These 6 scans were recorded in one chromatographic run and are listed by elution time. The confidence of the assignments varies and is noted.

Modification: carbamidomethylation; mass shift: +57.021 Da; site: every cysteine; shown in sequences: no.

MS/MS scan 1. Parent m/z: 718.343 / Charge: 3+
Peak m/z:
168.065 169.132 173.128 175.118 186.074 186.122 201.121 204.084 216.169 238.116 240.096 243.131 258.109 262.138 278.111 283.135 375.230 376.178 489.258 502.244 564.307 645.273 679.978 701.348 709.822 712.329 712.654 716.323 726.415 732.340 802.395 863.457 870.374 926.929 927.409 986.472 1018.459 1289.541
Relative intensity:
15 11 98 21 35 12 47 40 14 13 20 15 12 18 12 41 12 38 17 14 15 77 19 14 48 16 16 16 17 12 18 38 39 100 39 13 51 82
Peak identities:
262.138  y2
376.178  y3
489.258  y4
732.340  y6
1289.541  y11
645.273  y11++
870.374  y15++
926.929  y16++
726.415  b7
863.457  b8
283.135  b3-NH3
712.329  precursor-NH3+++
186.122  GK internal
243.131  IE internal
Top hit: NGKIEAIHPCANDNEINDK via the M+1 peak [good]
PTMs: only the fixed ones; Bonds covered: 8 of 18; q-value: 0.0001; Source protein: Amidohydrolase-related domain-containing protein (A0A7M7QZT6); Protein's organism: Nasonia vitripennis; Measured neutral mass: 2152.007 Da (M+1 peak)

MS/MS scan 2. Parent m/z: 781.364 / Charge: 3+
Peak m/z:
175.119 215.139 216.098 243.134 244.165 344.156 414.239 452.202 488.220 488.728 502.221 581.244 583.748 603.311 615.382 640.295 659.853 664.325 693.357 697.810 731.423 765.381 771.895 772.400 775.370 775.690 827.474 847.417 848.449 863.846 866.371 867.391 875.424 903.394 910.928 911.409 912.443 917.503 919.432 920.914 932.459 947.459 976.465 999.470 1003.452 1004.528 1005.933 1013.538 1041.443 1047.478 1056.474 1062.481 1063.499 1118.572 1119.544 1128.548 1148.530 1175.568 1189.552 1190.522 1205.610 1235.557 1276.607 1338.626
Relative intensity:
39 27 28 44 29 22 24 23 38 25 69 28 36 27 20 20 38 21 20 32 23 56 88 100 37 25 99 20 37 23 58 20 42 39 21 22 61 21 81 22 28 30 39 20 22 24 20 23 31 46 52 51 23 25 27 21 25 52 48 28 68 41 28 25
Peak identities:
615.382  y6
947.459  y9
1062.481  y10
1175.568  y11
1338.626  y12
581.244  b5
866.371  b8
1003.452  b9
502.221  b9++
583.748  b10++
640.295  b11++
697.810  b12++
863.846  b15++
1005.933  b18++
1041.443  b19++
Top hit: RGHDDLGDHYLDCGDLGNALK via the M+1 peak [good]
PTMs: only the fixed ones; Bonds covered: 9 of 20; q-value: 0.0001; Source protein: PCI domain-containing protein (A0A7M7M1Y4); Protein's organism: Nasonia vitripennis; Measured neutral mass: 2341.070 Da (M+1 peak)

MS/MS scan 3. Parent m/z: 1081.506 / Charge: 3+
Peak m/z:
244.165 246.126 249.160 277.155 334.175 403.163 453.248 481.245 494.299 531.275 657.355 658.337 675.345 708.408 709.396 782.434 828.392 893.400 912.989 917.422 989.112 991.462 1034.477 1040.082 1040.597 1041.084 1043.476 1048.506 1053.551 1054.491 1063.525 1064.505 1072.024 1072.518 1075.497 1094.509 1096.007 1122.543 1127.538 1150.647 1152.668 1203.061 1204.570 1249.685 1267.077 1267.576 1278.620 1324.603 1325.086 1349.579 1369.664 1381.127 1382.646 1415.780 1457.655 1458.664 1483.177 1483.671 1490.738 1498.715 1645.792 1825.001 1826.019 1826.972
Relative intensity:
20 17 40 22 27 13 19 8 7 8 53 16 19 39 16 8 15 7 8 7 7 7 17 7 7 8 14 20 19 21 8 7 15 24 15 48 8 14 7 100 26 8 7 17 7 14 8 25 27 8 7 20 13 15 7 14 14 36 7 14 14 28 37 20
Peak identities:
828.392  y7
991.462  y8
1349.579  y11
917.422  y15++
1094.509  y18++
1267.077  y21++
1324.603  y22++
1381.127  y23++
1483.177  y25++
1043.476  y26+++
277.155  b2
334.175  b3
481.245  b4
1054.491  b9
249.160  a2
453.248  a4
1075.497  precursor-NH3+++
1267.576  y21++ isotope
1483.671  y25++ isotope
Top hit: IYGFLDETDPEKIDKQDENYSYATMQK via the M+1 peak [good]
PTMs: none; Bonds covered: 11 of 26; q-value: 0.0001; Source protein: Reticulocalbin-3 (A0A7M7LMU0); Protein's organism: Nasonia vitripennis; Measured neutral mass: 3241.496 Da (M+1 peak)

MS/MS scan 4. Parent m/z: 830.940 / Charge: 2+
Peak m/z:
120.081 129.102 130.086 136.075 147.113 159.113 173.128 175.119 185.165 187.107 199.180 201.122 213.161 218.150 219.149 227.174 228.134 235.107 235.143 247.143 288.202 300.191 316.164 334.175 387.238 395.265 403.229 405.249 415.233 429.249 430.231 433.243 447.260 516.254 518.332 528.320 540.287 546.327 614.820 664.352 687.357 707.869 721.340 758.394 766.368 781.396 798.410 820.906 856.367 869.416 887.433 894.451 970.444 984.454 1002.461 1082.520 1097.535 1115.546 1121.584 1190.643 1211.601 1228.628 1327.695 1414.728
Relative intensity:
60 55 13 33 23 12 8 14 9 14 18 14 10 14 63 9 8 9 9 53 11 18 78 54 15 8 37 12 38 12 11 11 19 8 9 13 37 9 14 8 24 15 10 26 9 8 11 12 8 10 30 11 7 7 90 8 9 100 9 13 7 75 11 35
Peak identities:
147.113  y1
218.150  y2
403.229  y4
540.287  y5
687.357  y6
758.394  y7
887.433  y8
1002.461  y9
1115.546  y10
1228.628  y11
614.820  y11++
1327.695  y12
664.352  y12++
1414.728  y13
707.869  y13++
781.396  y14++
247.143  b2
334.175  b3
433.243  b4
546.327  b5
1121.584  b10
129.102  y1-H2O
130.086  y1-NH3
201.122  y2-NH3
869.416  y8-H2O
984.454  y9-H2O
1097.535  y10-H2O
1211.601  y11-NH3
316.164  b3-H2O
415.233  b4-H2O
528.320  b5-H2O
219.149  a2
405.249  a4
518.332  a5
159.113  SV-CO internal
185.165  VL-CO internal
187.107  SV internal
199.180  LL-CO internal
213.161  VL internal
227.174  LL internal
235.107  FS internal
300.191  SVL internal
447.260  FSVL internal
120.081  imm. F
Top hit: VFSVLLDEAFHGQAK [firm]
PTMs: none; Bonds covered: 13 of 14; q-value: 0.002; Source protein: Glycine N-methyltransferase (A0A7M6UCS4); Protein's organism: Nasonia vitripennis; Measured neutral mass: 1659.865 Da; Cleavage: one end was not made by the enzyme

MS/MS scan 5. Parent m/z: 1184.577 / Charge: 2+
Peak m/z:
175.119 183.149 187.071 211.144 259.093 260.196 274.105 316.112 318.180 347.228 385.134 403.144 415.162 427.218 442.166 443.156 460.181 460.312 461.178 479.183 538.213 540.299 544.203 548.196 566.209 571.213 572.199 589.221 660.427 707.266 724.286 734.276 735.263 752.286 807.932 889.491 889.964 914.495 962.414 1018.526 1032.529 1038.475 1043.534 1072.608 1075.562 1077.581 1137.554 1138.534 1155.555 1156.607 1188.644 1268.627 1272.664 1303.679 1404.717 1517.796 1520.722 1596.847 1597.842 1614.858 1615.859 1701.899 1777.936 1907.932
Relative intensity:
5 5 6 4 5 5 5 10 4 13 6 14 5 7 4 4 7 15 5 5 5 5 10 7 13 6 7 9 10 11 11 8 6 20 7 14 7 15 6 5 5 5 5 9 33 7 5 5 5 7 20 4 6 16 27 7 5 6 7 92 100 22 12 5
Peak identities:
260.196  y2
347.228  y3
460.312  y4
660.427  y6
889.491  y8
1018.526  y9
1075.562  y10
1188.644  y11
1303.679  y12
1404.717  y13
1517.796  y14
1614.858  y15
807.932  y15++
1777.936  y16
460.181  b4
589.221  b5
752.286  b6
962.414  b8
1596.847  y15-H2O
1597.842  y15-NH3
442.166  b4-H2O
571.213  b5-H2O
734.276  b6-H2O
183.149  PI-CO internal
187.071  GE internal
211.144  PI internal
259.093  EE internal
274.105  SGE internal
316.112  GEE internal
403.144  SGEE internal
427.218  PITD internal
540.299  PITDI internal
1615.859  y15 isotope
Top hit: WSGEEYPITDIGENDTVLSLK via the M+2 peak [firm]
PTMs: none; Bonds covered: 14 of 20; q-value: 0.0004; Source protein: Ubiquitin-like domain-containing CTD phosphatase 1 (100114521, A0A7M7GI27); Protein's organism: Nasonia vitripennis; Measured neutral mass: 2367.139 Da (M+2 peak)

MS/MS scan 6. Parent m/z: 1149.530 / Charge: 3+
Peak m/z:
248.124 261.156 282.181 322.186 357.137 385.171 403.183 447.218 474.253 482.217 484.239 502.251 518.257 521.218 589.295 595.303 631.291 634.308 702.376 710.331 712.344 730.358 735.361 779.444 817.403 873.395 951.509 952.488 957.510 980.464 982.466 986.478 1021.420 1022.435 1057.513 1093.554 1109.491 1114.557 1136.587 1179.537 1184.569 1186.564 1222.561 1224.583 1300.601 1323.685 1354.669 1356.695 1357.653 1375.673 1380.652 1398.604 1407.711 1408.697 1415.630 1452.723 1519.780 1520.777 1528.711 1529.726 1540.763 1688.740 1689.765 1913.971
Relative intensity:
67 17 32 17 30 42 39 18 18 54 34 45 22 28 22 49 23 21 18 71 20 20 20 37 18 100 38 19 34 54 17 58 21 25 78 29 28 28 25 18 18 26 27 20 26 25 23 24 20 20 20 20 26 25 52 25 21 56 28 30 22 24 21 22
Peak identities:
248.124  y2
521.218  y5
634.308  y6
735.361  y7
1109.491  b9
1222.561  b10
Top hit: LLIDCYTDDLFTVDDNYTRVDYTIGDTTQ via the M+1 peak [tentative]
Measured neutral mass: 3445.568 Da (M+1 peak)

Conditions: Sample origin: Nasonia vitripennis. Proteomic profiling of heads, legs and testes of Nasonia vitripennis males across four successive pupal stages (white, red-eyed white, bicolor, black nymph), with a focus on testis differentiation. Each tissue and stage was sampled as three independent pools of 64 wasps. Protease used: trypsin. Data were collected on Q Exactive HF.